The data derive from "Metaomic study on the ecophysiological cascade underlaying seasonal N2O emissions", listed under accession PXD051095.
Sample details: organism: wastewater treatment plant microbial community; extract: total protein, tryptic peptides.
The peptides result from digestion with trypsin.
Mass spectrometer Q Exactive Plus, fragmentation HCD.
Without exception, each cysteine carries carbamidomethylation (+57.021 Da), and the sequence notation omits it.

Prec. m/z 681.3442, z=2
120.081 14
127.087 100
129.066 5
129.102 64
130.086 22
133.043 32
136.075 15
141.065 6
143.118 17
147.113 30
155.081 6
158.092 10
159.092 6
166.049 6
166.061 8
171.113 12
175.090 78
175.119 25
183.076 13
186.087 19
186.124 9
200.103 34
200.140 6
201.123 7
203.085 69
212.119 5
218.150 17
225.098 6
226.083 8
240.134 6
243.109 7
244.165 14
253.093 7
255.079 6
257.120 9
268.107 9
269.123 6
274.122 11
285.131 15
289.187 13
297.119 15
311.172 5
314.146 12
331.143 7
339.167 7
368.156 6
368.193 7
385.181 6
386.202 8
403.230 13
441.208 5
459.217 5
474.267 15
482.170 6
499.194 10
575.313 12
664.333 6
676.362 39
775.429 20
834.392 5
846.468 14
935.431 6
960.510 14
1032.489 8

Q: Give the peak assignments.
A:
- 129.102: y1-H2O
- 130.086: y1-NH3
- 147.113: y1
- 175.090: a2
- 200.140: y2-H2O
- 201.123: y2-NH3
- 203.085: b2
- 218.150: y2
- 274.122: b3
- 289.187: y3
- 314.146: int. AQN
- 331.143: int. MAQ
- 385.181: int. AQNA
- 386.202: y4-NH3
- 403.230: y4
- 474.267: y5
- 499.194: b5-NH3
- 575.313: y6
- 676.362: y7
- 775.429: y8
- 846.468: y9
- 960.510: y10

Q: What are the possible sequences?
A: {"AMAQNAVTTANAAK": "99%"}

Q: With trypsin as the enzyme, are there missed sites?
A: The peptide contains none.

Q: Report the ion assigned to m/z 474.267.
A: The m/z 474.267 peak is y5, meaning the last 5 residues (ANAAK), charge 1+.

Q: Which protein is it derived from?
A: Lipoprotein (CRU78_02205, A0A6A7RPC4, Candidatus Accumulibacter), residues 59 to 72.